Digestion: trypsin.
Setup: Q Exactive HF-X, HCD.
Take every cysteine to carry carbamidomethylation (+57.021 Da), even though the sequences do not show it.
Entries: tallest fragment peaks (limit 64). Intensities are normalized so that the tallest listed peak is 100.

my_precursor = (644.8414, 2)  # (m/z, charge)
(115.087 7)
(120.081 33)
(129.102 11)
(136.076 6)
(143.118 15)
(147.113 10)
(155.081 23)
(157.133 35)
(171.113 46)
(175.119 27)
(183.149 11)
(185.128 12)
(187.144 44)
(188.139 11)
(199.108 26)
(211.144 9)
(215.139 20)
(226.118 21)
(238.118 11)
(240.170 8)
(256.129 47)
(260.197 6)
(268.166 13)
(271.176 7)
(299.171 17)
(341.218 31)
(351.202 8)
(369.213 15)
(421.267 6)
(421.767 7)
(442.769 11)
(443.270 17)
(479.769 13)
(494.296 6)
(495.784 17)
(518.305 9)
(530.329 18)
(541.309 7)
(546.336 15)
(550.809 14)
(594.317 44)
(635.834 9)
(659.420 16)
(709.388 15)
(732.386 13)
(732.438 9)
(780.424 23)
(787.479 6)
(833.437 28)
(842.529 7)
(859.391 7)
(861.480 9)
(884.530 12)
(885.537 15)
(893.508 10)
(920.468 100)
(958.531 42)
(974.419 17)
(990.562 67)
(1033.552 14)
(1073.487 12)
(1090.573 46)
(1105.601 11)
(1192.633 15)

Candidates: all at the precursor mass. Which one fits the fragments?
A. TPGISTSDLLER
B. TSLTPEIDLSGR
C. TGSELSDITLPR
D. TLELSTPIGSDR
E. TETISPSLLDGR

Choice A, TPGISTSDLLER.

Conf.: firm
Assignments: 175.12 [y1], 530.33 [y4], 732.39 [y6], 833.44 [y7], 920.47 [y8], 1033.55 [y9], 1090.57 [y10], 594.32 [y11^2+], 199.11 [b2], 256.13 [b3], 369.21 [b4], 238.12 [b3-H2O], 351.20 [b4-H2O], 171.11 [a2], 341.22 [a4], 635.83 [p-H2O^2+], 268.17 [internal PGI]
Probable second peptide in the scan: LGQPLASQSFIK (2+), giving 147.11 [y1], 260.20 [y2], 299.17 [b3], 494.30 [y4], 709.39 [y6], 780.42 [y7], 893.51 [y8], 990.56 [y9]